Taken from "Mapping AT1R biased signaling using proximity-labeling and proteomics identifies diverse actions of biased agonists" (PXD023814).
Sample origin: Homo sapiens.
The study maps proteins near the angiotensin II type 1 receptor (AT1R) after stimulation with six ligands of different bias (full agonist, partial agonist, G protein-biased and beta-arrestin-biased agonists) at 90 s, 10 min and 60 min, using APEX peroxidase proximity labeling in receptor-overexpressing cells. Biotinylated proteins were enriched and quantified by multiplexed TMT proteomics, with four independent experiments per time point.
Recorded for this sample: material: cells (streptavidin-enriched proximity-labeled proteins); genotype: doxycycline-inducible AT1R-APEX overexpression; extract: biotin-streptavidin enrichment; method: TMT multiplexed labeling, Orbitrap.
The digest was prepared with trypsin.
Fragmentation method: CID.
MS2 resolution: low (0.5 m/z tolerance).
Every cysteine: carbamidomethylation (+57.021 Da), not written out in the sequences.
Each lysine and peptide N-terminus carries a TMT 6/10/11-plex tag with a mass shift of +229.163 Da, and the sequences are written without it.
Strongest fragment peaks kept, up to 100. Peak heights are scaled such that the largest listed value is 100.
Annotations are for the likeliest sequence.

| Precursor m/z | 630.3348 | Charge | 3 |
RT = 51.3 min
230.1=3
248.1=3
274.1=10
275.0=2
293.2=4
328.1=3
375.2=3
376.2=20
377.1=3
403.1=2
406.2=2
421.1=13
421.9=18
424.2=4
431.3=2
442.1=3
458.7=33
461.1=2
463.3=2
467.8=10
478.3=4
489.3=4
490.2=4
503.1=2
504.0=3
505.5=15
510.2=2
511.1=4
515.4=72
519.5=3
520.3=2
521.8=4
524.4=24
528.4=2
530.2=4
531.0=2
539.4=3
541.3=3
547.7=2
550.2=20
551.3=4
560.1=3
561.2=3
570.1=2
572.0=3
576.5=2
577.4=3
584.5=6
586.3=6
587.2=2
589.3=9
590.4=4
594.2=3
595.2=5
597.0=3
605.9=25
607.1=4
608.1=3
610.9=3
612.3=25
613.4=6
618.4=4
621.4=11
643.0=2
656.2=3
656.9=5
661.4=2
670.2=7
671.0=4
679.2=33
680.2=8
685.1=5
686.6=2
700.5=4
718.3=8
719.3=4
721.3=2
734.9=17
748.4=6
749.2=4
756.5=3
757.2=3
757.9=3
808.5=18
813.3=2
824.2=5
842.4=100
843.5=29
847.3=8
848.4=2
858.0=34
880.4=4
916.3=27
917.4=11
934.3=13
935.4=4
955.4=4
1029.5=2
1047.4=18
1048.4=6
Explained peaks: 274.1: y2 +VR; 421.1: y3 +F; 550.2: y4 +E; 679.2: y5 +E; 842.4: y6 +Y; 421.9: y6(2+); 955.4: y7 +I; 589.3: b3 +IFV; 718.3: b4 +E; 847.3: b5 +E; 934.3: b6 +S; 467.8: b6(2+); 1047.4: b7 +I; 524.4: b7(2+); 605.9: b8(2+) +Y; 734.9: b10(2+) +EE; 808.5: b11(2+) +F; 858.0: b12(2+) +V; 916.3: b6-H2O; 458.7: b6-H2O(2+); 515.4: b7-H2O(2+); 551.3: y4 13C; 590.4: b3 13C; 680.2: y5 13C; 719.3: b4 13C; 843.5: y6 13C; 848.4: b5 13C; 917.4: b6-H2O 13C; 935.4: b6 13C; 1048.4: b7 13C
Possible sequences:
* IFVEESIYEEFVR - firm
Modified residues: only the fixed ones; Calculated mass: 1887.9821 Da; Precursor mass error: +0.2 ppm; Share of listed intensity explained: 67%; Bond coverage: 10 of 12; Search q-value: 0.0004; Organism: Homo sapiens; Residues the ladder does not order: I1-V3